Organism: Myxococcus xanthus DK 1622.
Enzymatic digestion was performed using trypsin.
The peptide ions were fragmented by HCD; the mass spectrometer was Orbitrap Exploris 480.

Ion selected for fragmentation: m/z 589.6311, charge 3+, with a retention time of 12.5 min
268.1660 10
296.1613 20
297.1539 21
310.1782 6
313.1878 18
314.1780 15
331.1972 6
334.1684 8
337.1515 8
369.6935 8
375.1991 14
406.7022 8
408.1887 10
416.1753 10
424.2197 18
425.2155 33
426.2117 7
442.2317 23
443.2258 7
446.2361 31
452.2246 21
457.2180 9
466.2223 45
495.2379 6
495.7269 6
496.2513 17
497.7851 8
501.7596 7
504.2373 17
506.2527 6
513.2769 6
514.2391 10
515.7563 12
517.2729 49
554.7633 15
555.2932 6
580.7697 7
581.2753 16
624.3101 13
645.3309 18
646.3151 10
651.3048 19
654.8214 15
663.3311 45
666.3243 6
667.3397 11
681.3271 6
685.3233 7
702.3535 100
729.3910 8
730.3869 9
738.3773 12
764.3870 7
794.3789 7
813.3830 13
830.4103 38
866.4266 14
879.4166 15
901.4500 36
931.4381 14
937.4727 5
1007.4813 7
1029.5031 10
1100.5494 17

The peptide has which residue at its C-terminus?
R, that is, arginine.

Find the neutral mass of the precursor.
Using (m/z − 1.00728) × 3, the mass is 1765.871 Da.

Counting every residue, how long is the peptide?
17 residues in total.

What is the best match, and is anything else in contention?
ELAQPQAQAQGQAAEAR
ID confidence: 0.99
Alternatives: -

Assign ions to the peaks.
375.1991	y3
446.2361	y4
517.2729	y5
645.3309	y6
702.3535	y7
830.4103	y8
901.4500	y9
1029.5031	y10
1100.5494	y11
663.3311	y13²⁺
442.2317	b4
667.3397	b6
738.3773	b7
937.4727	b9
685.3233	y7-NH3
813.3830	y8-NH3
406.7022	y8-H2O²⁺
506.2527	y10-H2O²⁺
654.8214	y13-NH3²⁺
296.1613	b3-H2O
424.2197	b4-H2O
297.1539	int. AQP
313.1878	int. LAQ
425.2155	int. AQPQ
496.2513	int. PQAQA
624.3101	int. PQAQAQ

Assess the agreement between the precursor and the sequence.
The expected m/z is 589.6309, making the error +0.4 ppm.

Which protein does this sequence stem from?
Flagellar hook-length control protein-like C-terminal domain-containing protein (MXAN_2444, Q1D9K9), residues 95 to 111.

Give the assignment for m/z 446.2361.
m/z 446.2361 is assigned as y4, that is, the last 4 residues (AEAR), charge 1+.

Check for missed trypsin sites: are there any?
None were missed.